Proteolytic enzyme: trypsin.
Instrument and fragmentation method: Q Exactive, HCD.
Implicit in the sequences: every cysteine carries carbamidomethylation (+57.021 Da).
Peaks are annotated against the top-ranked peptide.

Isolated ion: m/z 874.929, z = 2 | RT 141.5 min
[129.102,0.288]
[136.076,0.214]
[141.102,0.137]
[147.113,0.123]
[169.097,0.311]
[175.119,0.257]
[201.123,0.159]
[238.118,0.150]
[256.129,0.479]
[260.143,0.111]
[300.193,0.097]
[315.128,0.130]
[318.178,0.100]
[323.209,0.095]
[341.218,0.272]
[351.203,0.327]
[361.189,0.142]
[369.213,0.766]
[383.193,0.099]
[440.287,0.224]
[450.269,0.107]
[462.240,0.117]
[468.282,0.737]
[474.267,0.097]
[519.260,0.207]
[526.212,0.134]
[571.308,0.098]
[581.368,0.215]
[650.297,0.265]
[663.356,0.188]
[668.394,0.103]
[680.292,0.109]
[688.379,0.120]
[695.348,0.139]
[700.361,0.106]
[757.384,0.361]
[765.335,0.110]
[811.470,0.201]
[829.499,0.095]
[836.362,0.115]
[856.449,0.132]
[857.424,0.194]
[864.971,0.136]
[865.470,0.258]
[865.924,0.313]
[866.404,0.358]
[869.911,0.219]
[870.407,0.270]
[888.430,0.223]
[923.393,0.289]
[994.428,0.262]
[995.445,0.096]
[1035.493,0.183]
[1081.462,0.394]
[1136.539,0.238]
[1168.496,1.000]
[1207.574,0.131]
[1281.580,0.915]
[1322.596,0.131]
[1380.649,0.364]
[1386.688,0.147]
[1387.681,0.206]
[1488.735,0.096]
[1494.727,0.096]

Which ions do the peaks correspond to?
{"147.113": "y1+", "462.240": "y4+", "519.260": "y5+", "650.297": "y6+", "765.335": "y7+", "836.362": "y8+", "923.393": "y9+", "994.428": "y10+", "1081.462": "y11+", "1168.496": "y12+", "1281.580": "y13+", "1380.649": "y14+", "169.097": "b2+", "256.129": "b3+", "369.213": "b4+", "468.282": "b5+", "581.368": "b6+", "668.394": "b7+", "129.102": "y1-H2O+", "260.143": "y2-H2O+", "238.118": "b3-H2O+", "351.203": "b4-H2O+", "450.269": "b5-H2O+", "141.102": "a2+", "341.218": "a4+", "440.287": "a5+", "865.924": "precursor-H2O++", "201.123": "internal SL", "300.193": "internal SLV"}

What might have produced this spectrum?
PASLVISSASADMGPSMK
Assignment confidence: 99%